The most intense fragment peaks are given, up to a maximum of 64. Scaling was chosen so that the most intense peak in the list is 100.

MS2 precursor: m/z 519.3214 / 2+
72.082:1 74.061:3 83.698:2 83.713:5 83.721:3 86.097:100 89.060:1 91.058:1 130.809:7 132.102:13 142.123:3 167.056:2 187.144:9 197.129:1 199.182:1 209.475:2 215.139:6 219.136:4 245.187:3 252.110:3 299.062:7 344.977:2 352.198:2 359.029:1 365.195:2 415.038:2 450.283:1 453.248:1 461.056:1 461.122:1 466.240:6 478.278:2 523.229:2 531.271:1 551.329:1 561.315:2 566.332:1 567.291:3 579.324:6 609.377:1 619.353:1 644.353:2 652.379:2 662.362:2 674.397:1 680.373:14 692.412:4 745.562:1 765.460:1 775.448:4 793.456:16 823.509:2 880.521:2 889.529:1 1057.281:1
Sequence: ITTLHNLLL
Est. probability: 0.99
Not ruled out: n/a
PTMs: none
Elemental formula: C48H84N12O13
Calculated monoisotopic mass: 1036.6281 Da
Error: +0.2 ppm
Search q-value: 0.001
Order not fixed by the main ion series: I1-T2, T3-L4
Interpreted peaks: Imm-L/I = 86.097, b7+ = 793.456, b6+ = 680.373, y1+ = 132.102, a2+ = 187.144, b2+ = 215.139, internal TLHN = 466.240, b7-H2O+ = 775.448, y2+ = 245.187, internal HN = 252.110, Imm-T = 74.061, y7+ = 823.509, b6-H2O+ = 662.362, internal LHNL = 478.278, internal TLH = 352.198, a6+ = 652.379, internal LHN = 365.195, b8-NH3+ = 889.529, b2-H2O+ = 197.129, a7+ = 765.460, y5+ = 609.377, b5+ = 566.332, internal TTLH = 453.248

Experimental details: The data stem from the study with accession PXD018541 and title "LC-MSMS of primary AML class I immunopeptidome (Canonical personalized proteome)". The analysed material came from Homo sapiens. Conditions of this sample: material: leukemic blasts; clinical group: acute myeloid leukemia; extract: MHC class I peptides. Keep in mind that nobody digested this sample with a protease before measuring it. Mass spectrometer: Q Exactive HF.